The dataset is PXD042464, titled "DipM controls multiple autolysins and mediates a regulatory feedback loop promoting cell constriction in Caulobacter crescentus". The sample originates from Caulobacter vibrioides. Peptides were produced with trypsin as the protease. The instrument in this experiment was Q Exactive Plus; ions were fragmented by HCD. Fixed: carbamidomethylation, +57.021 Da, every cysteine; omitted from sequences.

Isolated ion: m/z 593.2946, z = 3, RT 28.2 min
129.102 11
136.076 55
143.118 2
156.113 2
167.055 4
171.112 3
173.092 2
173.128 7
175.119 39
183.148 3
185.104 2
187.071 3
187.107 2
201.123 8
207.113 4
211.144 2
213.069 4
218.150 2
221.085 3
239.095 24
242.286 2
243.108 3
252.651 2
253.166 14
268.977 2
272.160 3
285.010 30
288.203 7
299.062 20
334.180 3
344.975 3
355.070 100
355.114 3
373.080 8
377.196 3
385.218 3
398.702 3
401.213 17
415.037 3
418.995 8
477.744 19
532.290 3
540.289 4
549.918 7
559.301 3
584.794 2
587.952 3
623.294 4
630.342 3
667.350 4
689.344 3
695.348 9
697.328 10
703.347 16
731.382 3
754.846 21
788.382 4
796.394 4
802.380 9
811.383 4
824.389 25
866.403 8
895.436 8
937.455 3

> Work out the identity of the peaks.
175.119: y1 +R, 401.213: y3 +PE, 477.744: y7(2+), 697.328: y10(2+) +FYE, 754.846: y11(2+) +D, 385.218: b3 +IRD, 532.290: b4 +F, 695.348: b5 +Y, 824.389: b6 +E, 895.436: b7 +A, 689.344: b10(2+) +YYR, 802.380: b12(2+) +PE, 540.289: y4-17, 703.347: y5-17, 866.403: y6-17, 937.455: y7-17, 253.166: b2-17, 796.394: a6, 136.076: imm. Y

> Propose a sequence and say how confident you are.
IRDFYEAYYRPER, probability 99%

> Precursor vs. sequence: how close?
Against the calculated m/z of 593.2934, the error is +2.0 ppm.

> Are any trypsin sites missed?
1 skipped, after R2.

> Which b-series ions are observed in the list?
b3, b4, b5, b6, b7, b10 and b12.